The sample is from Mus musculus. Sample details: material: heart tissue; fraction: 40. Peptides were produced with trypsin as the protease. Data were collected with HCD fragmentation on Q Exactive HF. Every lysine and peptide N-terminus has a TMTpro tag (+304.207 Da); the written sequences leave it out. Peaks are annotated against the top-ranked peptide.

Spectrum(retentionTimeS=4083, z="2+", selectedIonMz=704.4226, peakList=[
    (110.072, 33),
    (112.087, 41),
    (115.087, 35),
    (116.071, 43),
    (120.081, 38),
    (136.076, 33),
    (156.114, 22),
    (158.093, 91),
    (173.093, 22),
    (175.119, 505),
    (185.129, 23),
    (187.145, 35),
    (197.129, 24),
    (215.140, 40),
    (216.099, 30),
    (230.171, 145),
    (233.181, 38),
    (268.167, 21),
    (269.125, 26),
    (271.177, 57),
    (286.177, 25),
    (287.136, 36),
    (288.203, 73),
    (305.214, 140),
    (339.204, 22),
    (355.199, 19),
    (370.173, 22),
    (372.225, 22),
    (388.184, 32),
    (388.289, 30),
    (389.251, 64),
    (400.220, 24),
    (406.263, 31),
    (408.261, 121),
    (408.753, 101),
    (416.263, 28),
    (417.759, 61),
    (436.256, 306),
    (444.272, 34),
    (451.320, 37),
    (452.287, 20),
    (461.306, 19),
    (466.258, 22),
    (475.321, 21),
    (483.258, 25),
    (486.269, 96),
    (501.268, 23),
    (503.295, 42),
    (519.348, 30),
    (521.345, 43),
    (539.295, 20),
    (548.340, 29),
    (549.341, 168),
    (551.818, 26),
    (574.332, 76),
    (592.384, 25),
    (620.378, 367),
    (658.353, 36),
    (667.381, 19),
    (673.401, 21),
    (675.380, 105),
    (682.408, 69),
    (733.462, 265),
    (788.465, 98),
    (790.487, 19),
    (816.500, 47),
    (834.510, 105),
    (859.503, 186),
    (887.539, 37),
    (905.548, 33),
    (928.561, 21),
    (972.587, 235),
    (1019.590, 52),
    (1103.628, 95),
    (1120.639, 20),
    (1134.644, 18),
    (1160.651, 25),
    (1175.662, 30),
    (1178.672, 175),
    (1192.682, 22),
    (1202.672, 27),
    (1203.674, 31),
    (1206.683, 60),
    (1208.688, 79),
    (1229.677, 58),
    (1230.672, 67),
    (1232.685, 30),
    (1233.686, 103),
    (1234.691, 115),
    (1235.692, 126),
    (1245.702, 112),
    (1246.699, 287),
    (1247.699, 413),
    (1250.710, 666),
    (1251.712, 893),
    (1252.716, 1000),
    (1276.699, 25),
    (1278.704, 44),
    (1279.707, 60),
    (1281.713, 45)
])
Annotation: 175.119 -> y1 +R, 288.203 -> y2 +L, 389.251 -> y3 +T, 503.295 -> y4 +N, 574.332 -> y5 +A, 675.380 -> y6 +T, 788.465 -> y7 +I, 859.503 -> y8 +A, 972.587 -> y9 +L, 436.256 -> b1 +M, 549.341 -> b2 +L, 620.378 -> b3 +A, 733.462 -> b4 +I, 834.510 -> b5 +T, 905.548 -> b6 +A, 1019.590 -> b7 +N, 1120.639 -> b8 +T, 158.093 -> y1-NH3, 271.177 -> y2-NH3, 372.225 -> y3-NH3, 486.269 -> y4-NH3, 658.353 -> y6-NH3, 816.500 -> b5-H2O, 887.539 -> b6-H2O, 408.261 -> a1, 521.345 -> a2, 592.384 -> a3, 268.167 -> int(AIT-H2O), 269.125 -> int(TAN-H2O), 286.177 -> int(AIT), 287.136 -> int(TAN), 388.184 -> int(TANT), 400.220 -> int(ITAN), 112.087 -> imm R-NH3, 305.214 -> tag ion
Assignment: MLAITANTLR (very high)
Modified residues: only the fixed ones | Chemical formula: C55[13C]7H111N15[15N]2O17S | Precursor error: +4.7 ppm | Matched intensity: 38% | Cleavages seen: 9 of 9 | Precursor neutral mass: 1406.831 Da | Residues whose order the peaks leave open: none